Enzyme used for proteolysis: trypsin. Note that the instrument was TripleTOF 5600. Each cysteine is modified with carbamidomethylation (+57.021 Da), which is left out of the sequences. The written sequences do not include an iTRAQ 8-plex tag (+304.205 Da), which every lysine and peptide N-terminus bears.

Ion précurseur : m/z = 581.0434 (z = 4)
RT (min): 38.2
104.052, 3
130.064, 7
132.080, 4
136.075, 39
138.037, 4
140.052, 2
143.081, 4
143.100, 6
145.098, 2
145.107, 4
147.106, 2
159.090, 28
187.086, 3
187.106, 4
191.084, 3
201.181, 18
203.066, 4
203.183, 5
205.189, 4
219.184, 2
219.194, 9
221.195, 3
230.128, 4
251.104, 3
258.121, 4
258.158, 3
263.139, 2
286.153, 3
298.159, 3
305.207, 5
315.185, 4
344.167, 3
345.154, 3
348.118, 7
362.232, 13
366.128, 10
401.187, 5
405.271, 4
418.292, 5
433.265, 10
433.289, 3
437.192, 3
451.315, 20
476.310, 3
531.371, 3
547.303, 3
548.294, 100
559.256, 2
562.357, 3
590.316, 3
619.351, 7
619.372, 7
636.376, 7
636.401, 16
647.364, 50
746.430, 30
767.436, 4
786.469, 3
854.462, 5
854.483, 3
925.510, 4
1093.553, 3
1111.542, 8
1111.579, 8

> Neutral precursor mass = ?
The m/z less the proton mass (1.00728), all multiplied by 4, is 2320.144 Da.

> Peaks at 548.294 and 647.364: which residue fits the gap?
The interval measures 99.070 and matches valine (V), residue mass 99.068.

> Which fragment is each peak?
b3 548.294
b4 647.364
immonium Y 136.075
b5 746.430
immonium W 159.090
y1 451.315
y3 636.401
b1 362.232
b2 433.265
internal-YSD 366.128
b8 1111.542
y7 1111.579
y3-17 619.372
internal-YSD-18 348.118
y5 854.462
a2 405.271
internal-WA-28 230.128
y4 767.436
internal-WA 258.121
y6 925.510
internal-SD 203.066
internal-VW-28 258.158
y2-17 562.357
internal-WAS 345.154
internal-VW 286.153
immonium M 104.052
b8-18 1093.553
internal-VY 263.139

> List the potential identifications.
{"GADVVYSDVWASMGQK": "99%"}